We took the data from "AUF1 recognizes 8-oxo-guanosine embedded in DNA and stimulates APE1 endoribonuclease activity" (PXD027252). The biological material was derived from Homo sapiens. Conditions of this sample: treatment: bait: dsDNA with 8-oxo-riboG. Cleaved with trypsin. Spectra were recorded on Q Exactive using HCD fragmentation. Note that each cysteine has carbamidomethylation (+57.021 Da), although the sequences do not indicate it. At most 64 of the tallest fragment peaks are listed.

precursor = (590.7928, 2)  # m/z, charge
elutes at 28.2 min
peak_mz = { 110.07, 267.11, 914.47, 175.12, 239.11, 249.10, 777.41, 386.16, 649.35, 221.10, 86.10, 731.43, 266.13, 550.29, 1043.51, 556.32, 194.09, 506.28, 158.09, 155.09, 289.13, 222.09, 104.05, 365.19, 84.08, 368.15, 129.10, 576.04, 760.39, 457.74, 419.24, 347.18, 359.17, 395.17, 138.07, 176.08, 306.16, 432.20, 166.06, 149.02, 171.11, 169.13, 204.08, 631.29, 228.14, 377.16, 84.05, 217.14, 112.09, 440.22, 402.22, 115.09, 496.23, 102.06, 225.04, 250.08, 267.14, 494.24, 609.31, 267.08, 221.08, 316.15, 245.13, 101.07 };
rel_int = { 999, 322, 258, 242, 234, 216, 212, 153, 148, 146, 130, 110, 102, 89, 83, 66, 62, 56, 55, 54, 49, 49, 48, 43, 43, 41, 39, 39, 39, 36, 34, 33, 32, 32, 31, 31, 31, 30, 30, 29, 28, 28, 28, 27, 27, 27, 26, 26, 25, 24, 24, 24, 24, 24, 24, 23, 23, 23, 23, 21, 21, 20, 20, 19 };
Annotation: 84.05 -> imm(E-H2O); 86.10 -> imm(L/I); 101.07 -> imm(Q); 102.06 -> imm(E); 104.05 -> imm(M); 110.07 -> imm(H); 112.09 -> imm(R-NH3); 158.09 -> y1-NH3; 175.12 -> y1; 217.14 -> internal-ML-CO; 228.14 -> internal-QV; 239.11 -> a2; 245.13 -> internal-ML; 249.10 -> b2-H2O; 266.13 -> internal-HQ; 267.11 -> b2; 267.14 -> y4-NH3²⁺; 289.13 -> y2-NH3; 306.16 -> y2; 316.15 -> b5²⁺; 359.17 -> internal-QVM; 365.19 -> internal-HQV; 377.16 -> internal-EHQ-H2O; 386.16 -> b3-H2O; 395.17 -> internal-EHQ; 402.22 -> y3-NH3; 419.24 -> y3; 457.74 -> y7²⁺; 494.24 -> internal-EHQV; 496.23 -> internal-HQVM; 550.29 -> y4; 631.29 -> b5; 649.35 -> y5; 760.39 -> y6-NH3; 777.41 -> y6; 914.47 -> y7; 1043.51 -> y8
Rank 1: HEHQVMLMR (high)
Modified residues: none
Precursor mass error: +5.9 ppm
Bond coverage: 8 of 8
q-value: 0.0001
Source protein: Non-POU domain-containing octamer-binding protein (NONO, Q15233)
Order taken from the database: none